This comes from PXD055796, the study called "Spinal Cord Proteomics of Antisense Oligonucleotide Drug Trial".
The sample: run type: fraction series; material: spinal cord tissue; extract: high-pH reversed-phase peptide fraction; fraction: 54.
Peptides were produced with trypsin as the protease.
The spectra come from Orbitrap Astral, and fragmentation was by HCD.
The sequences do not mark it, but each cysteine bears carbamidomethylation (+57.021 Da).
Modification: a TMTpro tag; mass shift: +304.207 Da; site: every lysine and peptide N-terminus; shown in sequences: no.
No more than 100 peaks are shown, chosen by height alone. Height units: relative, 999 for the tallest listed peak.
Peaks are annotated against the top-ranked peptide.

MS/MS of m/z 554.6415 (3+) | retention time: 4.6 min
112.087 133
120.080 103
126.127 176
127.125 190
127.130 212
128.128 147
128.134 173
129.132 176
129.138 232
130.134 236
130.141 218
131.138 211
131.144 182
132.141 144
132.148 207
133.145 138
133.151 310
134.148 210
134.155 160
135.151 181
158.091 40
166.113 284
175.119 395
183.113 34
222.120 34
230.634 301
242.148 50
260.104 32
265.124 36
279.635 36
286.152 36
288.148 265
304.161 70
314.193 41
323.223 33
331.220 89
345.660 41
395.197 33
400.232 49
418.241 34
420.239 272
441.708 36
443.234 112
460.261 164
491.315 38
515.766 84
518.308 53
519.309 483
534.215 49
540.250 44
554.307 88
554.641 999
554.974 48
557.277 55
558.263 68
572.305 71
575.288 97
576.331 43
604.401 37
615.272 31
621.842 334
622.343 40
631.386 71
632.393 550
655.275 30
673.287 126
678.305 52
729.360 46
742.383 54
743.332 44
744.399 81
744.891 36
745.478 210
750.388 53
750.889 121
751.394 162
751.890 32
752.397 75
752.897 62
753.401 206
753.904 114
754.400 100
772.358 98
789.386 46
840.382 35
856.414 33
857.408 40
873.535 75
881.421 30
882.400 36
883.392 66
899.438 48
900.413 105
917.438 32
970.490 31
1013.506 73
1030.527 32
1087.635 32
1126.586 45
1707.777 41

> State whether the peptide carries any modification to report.
No reportable modification.

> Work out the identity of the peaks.
112.09 Imm-R-NH3
126.13 reporter
127.13 reporter
127.13 reporter
128.13 reporter
128.13 reporter
129.13 reporter
129.14 reporter
130.13 reporter
130.14 reporter
131.14 reporter
131.14 reporter
132.14 reporter
132.15 reporter
133.15 reporter
133.15 reporter
134.15 reporter
134.16 reporter
135.15 reporter
158.09 y1-NH3
166.11 y2++
175.12 y1
222.12 y3-NH3++
230.63 y3++
242.15 int LQ
279.64 y4-NH3++
286.15 int ER
288.15 y4++
314.19 y2-NH3
331.22 y2
345.66 y5++
395.20 y6++
420.24 b1
443.23 y3-NH3
460.26 y3
491.32 a2
515.77 y8++
519.31 b2
554.64 p+++
554.97 p+++ isotope
557.28 y4-H2O
558.26 y4-NH3
572.31 y9++
575.29 y4
604.40 a3
621.84 y10++
622.34 y10++ isotope
632.39 b3
673.29 y5-NH3
744.40 b10++
745.48 b4
772.36 y6-NH3
789.39 y6
873.54 b5
899.44 y7-H2O
900.41 y7-NH3
917.44 y7
1013.51 y8-NH3
1030.53 y8
1087.64 b7
1126.59 y9-NH3

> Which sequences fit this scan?
DVLLQVDDERR (high, 99%)